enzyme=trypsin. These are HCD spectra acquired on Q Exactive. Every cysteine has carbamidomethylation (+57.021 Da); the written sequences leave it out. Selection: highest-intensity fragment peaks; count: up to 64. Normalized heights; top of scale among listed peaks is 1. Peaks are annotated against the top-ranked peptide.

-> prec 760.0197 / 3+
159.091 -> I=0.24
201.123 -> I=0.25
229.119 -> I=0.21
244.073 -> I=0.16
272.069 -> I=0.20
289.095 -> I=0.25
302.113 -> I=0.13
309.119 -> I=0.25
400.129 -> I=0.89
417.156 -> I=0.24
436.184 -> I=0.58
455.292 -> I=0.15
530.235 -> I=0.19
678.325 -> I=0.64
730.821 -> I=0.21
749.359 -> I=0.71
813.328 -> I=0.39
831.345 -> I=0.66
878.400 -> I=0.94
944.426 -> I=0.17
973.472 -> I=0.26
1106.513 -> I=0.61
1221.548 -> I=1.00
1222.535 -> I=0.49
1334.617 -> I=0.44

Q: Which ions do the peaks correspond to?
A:
m/z 436.184: y3 +CEK
m/z 678.325: y4 +K(+114.04)
m/z 749.359: y5 +A
m/z 878.400: y6 +E
m/z 1106.513: y8 +DL
m/z 1221.548: y9 +D
m/z 1334.617: y10 +L
m/z 289.095: b2 +QC
m/z 417.156: b3 +Q
m/z 530.235: b4 +L
m/z 831.345: b6 +WD
m/z 944.426: b7 +L
m/z 973.472: y7-H2O
m/z 272.069: b2-NH3
m/z 400.129: b3-NH3
m/z 813.328: b6-H2O
m/z 201.123: DL-CO internal
m/z 229.119: DL internal
m/z 302.113: WD internal
m/z 159.091: immonium W

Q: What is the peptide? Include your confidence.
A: QCQLWDLLDDLEAK(+114.04)CEK (firm)

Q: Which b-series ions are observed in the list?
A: b2, b3, b4, b6 and b7.

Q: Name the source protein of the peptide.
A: Ankyrin repeat and BTB/POZ domain-containing protein 1 (Abtb1, Q99LJ2), residues 194 to 210.

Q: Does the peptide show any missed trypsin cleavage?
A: Count: 0.

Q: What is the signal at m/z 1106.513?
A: m/z 1106.513 is assigned as y8, that is, the last 8 residues (DLEAKCEK), charge 1+.